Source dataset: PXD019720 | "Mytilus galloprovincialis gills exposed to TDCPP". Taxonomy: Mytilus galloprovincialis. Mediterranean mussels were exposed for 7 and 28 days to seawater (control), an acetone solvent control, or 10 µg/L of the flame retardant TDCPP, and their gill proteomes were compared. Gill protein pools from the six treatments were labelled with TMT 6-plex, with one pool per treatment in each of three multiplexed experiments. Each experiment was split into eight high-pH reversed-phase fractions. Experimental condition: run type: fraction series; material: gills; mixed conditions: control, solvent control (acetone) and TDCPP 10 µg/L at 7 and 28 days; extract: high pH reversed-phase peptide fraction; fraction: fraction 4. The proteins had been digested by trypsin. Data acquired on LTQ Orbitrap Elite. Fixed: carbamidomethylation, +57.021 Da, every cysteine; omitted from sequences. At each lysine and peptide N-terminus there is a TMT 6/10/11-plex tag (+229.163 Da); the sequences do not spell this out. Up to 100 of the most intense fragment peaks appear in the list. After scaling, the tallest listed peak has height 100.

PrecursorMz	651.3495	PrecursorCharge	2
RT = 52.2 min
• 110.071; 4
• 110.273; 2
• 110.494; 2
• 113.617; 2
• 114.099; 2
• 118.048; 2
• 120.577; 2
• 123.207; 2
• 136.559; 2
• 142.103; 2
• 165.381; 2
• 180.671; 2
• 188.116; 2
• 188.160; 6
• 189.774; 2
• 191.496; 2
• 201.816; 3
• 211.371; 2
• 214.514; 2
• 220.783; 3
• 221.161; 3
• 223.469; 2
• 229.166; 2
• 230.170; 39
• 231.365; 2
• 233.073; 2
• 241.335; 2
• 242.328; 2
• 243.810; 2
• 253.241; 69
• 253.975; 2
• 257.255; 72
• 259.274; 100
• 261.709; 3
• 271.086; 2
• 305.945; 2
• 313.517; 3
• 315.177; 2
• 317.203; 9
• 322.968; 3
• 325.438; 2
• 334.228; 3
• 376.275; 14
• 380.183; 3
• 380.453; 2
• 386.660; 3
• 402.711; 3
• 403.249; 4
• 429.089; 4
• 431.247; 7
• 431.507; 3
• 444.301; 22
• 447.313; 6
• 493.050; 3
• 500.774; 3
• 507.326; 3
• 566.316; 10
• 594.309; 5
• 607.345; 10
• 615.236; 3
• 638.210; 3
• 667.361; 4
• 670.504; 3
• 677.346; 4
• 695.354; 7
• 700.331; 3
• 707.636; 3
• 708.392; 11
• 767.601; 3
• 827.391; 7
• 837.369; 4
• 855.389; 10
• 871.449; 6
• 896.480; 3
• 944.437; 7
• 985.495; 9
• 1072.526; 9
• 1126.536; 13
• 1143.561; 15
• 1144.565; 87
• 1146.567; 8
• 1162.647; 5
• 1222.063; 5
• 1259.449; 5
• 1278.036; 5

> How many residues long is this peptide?
The peptide has 7 residues.

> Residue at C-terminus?
K, that is, lysine.

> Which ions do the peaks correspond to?
m/z 376.28: y1 +K
m/z 447.31: y2 +A
m/z 607.35: y3 +C
m/z 708.39: y4 +T
m/z 871.45: y5 +Y
m/z 985.50: y6 +N
m/z 317.20: b1 +S
m/z 431.25: b2 +N
m/z 594.31: b3 +Y
m/z 695.35: b4 +T
m/z 855.39: b5 +C
m/z 677.35: b4-H2O
m/z 403.25: a2
m/z 566.32: a3
m/z 667.36: a4
m/z 827.39: a5
m/z 230.17: cleaved tag

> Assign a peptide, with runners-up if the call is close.
SNYTCAK
P(correct): 99%
Other contenders: none

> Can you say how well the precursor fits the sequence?
Since the calculated m/z is 651.3498, the error works out to -0.5 ppm.